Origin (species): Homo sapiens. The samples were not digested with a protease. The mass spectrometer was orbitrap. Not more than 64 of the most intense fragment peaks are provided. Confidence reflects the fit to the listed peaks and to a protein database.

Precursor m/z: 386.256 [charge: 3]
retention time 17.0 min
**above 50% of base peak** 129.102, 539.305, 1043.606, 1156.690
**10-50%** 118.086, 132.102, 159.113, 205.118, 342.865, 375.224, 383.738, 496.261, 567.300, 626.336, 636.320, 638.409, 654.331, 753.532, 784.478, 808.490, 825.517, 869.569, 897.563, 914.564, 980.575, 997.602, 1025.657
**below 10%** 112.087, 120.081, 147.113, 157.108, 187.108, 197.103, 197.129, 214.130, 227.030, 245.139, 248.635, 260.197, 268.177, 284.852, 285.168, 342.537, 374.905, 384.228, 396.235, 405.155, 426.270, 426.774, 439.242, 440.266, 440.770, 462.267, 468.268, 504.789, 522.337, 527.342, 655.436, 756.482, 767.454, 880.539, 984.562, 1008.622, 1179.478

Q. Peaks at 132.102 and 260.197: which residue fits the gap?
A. Observed difference: 128.095. Matching residue: lysine (K). Residue mass: 128.095.

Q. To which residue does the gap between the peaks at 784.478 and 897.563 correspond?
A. The spacing of 113.085 matches leucine or isoleucine (L/I), whose residue mass is 113.084.

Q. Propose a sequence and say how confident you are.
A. {"KRKNKEIKI": "confident"}

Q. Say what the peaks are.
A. 112.087 is Imm-R-NH3; 132.102 is y1; 260.197 is y2; 268.177 is b2-NH3; 383.738 is b6-H2O++; 384.228 is b6-NH3++; 440.770 is b7-NH3++; 527.342 is b4; 638.409 is b5-NH3; 655.436 is b5; 756.482 is a6; 767.454 is b6-NH3; 784.478 is b6; 869.569 is a7; 880.539 is b7-NH3; 897.563 is b7; 1008.622 is b8-NH3; 1025.657 is b8

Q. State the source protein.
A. Histone-lysine N-methyltransferase EZH1 (EZH1, Q92800), residues 320 to 328.